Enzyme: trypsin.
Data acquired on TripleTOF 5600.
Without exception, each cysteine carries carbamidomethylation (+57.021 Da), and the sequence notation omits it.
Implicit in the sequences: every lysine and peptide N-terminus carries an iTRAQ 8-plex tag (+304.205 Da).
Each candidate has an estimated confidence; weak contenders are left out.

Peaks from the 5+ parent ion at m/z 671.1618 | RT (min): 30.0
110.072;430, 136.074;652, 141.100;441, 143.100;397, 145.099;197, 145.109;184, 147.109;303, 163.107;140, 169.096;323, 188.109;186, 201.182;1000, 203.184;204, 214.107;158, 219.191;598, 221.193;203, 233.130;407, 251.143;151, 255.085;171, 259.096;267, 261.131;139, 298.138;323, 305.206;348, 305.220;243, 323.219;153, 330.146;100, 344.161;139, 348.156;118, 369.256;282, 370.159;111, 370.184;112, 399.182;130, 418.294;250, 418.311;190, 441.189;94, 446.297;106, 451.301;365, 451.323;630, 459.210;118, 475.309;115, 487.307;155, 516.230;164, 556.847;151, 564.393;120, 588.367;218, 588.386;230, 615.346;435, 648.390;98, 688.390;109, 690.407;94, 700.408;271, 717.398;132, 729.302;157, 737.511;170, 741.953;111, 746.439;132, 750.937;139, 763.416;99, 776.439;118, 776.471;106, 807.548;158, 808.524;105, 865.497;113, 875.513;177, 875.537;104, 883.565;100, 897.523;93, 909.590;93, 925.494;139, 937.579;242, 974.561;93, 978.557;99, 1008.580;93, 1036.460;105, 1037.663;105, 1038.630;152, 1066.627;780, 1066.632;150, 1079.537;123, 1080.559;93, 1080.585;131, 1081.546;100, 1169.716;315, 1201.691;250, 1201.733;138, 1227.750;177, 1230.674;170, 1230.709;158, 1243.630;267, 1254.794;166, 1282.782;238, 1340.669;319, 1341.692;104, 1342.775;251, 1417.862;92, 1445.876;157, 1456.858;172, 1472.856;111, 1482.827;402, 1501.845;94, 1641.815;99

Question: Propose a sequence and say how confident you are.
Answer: KAEEYLGTLPAETPYSEFEHK 99%

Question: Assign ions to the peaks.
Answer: 110.072 imm. H; 136.074 imm. Y; 298.138 PAE internal; 330.146 PYS-H2O internal; 348.156 PYS internal; 369.256 b1++; 451.323 y1; 588.386 y2; 615.346 b5++; 700.408 b7++; 737.511 b1; 750.937 b8++; 909.590 a3; 937.579 b3; 1066.632 b4; 1080.559 y6; 1243.630 y7; 1340.669 y8; 1342.775 b6; 1482.827 b8-H2O; 1641.815 y11